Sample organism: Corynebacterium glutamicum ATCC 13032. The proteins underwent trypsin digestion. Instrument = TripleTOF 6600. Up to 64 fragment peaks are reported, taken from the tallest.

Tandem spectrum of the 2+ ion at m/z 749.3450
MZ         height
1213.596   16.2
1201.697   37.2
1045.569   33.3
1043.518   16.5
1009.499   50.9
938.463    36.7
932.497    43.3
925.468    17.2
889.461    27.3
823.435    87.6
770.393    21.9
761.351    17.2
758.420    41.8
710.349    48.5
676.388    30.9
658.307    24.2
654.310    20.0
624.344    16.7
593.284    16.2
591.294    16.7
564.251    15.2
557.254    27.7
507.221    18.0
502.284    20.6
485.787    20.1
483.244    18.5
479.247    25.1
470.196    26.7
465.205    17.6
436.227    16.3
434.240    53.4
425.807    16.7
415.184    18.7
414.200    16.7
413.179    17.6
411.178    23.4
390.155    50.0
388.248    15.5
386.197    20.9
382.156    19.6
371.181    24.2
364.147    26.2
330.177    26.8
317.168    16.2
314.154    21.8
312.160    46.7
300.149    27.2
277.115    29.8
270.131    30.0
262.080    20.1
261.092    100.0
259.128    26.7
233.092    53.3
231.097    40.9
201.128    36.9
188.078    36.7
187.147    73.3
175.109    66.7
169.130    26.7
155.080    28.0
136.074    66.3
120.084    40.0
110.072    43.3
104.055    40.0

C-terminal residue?
Arginine [R].

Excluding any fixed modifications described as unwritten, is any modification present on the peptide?
Negative.

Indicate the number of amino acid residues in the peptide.
Its length is 13 residues.

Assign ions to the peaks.
immonium M 104.055; immonium F 120.084; b2 261.092; y3-NH3 330.177; int EVAD 415.184; y4 434.240; y6 710.349; y7 823.435; y8 938.463; y9 1009.499

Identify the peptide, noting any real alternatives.
MEEVADLFESATR
Assignment confidence: 99%

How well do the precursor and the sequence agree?
The m/z should be 749.3481 in theory, so the error is -4.2 ppm.

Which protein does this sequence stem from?
Biotin-dependent acyl-coenzyme A carboxylase alpha3 subunit (Cgl0700, Q79VI2), residues 180 to 192.

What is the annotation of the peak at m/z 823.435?
m/z 823.435: y7, the last 7 residues (LFESATR), charge 1+.